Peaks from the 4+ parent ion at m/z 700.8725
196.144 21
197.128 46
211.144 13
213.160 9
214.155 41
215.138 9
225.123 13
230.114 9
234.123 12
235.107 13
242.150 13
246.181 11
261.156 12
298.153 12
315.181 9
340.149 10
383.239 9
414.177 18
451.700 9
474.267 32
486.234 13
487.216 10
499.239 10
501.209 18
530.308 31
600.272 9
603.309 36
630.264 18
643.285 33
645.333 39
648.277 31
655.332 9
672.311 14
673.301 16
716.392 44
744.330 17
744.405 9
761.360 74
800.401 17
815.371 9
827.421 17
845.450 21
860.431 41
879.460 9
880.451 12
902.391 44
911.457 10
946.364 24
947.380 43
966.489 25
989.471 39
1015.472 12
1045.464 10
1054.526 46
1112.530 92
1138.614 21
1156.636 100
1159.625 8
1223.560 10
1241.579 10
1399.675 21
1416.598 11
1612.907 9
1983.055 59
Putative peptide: QIDFWKPDSATQVKPLTTVDFHVK, 0.90
Explained intensity: 32% | Protein: Carboxypeptidase B (Cpb1, B2RS76) | Protein positions: 47-70 | Residues the ladder does not order: Q1-I2, D3-K6, P7-A10, T11-K14, P15-T17, V23-K24
Annotated peaks: [(214.155, "a2"), (225.123, "b2-NH3"), (242.150, "b2"), (246.181, "y2"), (340.149, "b3-NH3"), (383.239, "y3"), (486.234, "b4-H2O"), (487.216, "b4-NH3"), (530.308, "y4"), (645.333, "y5"), (672.311, "b5-H2O"), (673.301, "b5-NH3"), (744.405, "y6"), (800.401, "b6-H2O"), (845.450, "y7"), (1138.614, "y10-H2O"), (1156.636, "y10"), (1399.675, "b12-H2O"), (1612.907, "y14"), (1983.055, "y18")]

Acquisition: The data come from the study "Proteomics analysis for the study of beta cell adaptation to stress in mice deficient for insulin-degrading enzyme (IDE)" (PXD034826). The sample was sourced from Mus musculus. Sample conditions: strain: NOD; material: pancreatic islets. The digesting enzyme was trypsin. Instrument used: timsTOF. Processing: isotope clusters collapsed and converted to charge 1; other peaks left as measured.